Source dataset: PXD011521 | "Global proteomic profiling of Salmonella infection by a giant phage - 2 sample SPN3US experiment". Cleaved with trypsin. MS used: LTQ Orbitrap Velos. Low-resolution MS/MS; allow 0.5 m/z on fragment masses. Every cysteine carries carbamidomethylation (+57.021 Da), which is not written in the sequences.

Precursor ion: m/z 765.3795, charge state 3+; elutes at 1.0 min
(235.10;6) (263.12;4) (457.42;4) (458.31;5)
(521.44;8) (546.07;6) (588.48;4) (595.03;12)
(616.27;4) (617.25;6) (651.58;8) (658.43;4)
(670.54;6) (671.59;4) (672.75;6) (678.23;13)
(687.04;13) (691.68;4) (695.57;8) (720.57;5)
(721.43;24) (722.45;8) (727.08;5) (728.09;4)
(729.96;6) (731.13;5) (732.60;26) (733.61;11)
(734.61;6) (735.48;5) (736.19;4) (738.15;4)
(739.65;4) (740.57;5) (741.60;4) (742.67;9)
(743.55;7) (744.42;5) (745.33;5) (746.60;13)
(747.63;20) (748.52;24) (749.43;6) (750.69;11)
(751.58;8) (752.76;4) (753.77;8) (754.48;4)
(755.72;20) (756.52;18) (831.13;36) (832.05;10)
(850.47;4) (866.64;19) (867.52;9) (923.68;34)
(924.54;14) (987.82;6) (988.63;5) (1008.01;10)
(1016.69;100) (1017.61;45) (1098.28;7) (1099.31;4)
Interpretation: VYGENACQALFQSRPDAIVR
Conf.: very high
Calculated monoisotopic mass: 2293.1273 Da
Precursor mass error: -4.7 ppm
Intensity explained: 44%
Observed mass: 2293.117 Da
Order not fixed by the main ion series: G3-E4, Q12-R14, P15-D16, A17-R20
Assigned peaks: 458.31 = y4 | 670.54 = y6 | 521.44 = y9++ | 595.03 = y10++ | 651.58 = y11++ | 687.04 = y12++ | 750.69 = y13++ | 831.13 = y14++ | 866.64 = y15++ | 923.68 = y16++ | 1016.69 = y18++ | 1098.28 = y19++ | 732.60 = y19+++ | 263.12 = b2 | 617.25 = b6-NH3 | 235.10 = a2 | 678.23 = y18+++ or y12-H2O++